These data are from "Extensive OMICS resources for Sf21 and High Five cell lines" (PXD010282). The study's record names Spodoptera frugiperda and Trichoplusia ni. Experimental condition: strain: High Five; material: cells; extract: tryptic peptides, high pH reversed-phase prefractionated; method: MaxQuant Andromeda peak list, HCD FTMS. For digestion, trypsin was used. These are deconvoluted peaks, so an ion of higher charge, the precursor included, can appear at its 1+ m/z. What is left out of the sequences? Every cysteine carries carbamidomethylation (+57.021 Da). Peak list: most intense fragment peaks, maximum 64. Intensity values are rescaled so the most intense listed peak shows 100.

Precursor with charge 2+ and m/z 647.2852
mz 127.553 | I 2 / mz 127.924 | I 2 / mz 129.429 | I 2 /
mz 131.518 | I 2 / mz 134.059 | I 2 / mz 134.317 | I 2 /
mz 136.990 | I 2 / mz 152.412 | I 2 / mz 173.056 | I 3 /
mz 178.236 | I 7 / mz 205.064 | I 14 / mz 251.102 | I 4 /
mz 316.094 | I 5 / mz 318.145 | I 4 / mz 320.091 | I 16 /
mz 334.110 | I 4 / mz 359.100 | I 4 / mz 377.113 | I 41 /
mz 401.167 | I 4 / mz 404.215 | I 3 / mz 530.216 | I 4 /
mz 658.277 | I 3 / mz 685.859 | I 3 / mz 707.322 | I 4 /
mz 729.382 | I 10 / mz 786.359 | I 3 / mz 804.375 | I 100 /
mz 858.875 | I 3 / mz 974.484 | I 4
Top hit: [Carbamyl]-EM[Oxidation]GLPTSDEQK (prob. 0.90)
PTMs: carbamylation on the N-terminus and oxidation on M2
Share of listed intensity explained: 76%
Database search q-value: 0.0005
Precursor neutral mass: 1292.556 Da
Residues whose order the peaks leave open: T6-D8, E9-K11
Peaks accounted for: y7 804.375, b3 377.113, b2 320.091, internal-M[Oxidation]G 205.064, internal-PTSD 401.167, y9 974.484, b3-H2O 359.100, y6 707.322, y7-H2O 786.359, b1 173.056, y3 404.215